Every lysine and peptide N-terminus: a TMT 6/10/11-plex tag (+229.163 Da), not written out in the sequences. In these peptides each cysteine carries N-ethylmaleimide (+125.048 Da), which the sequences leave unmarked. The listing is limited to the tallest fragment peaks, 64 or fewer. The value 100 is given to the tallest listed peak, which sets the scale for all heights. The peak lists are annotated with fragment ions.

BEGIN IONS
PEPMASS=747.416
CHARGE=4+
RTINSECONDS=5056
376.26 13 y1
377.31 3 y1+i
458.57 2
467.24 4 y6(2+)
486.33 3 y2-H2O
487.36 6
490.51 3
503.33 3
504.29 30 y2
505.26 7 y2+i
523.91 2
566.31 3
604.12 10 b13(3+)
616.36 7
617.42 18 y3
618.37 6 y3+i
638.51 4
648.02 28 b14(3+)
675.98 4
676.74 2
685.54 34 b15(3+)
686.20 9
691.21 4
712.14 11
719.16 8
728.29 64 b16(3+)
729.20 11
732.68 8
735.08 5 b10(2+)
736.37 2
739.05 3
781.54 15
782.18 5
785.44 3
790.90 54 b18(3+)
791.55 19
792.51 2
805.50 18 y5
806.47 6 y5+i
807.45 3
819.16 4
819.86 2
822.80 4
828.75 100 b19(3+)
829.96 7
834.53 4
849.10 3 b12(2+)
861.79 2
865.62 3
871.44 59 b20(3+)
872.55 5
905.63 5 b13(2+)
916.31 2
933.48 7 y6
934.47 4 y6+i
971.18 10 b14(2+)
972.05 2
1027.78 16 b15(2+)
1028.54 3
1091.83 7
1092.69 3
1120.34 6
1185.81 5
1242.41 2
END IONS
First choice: EMLAHGGGKEPMLMIQGMLQK
Conf.: secure, 99%
Other contenders: none
Modified residues: only the fixed ones; Elemental formula: C122[13C]12H227N30[15N]3O34S4; Theoretical neutral mass: 2985.6245 Da; Share of listed intensity explained: 72%; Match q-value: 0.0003; Protein: Mitochondrial intermediate peptidase (Mipep, A6H611); Location: 664-684; Taxon: Mus musculus; Measured neutral mass: 2985.635 Da

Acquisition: Species: Mus musculus. Proteins were digested with trypsin. Mass spectrometer: LTQ Orbitrap Velos. Fragmentation method: CID. Fragment masses are of low resolution, good to about 0.5 m/z.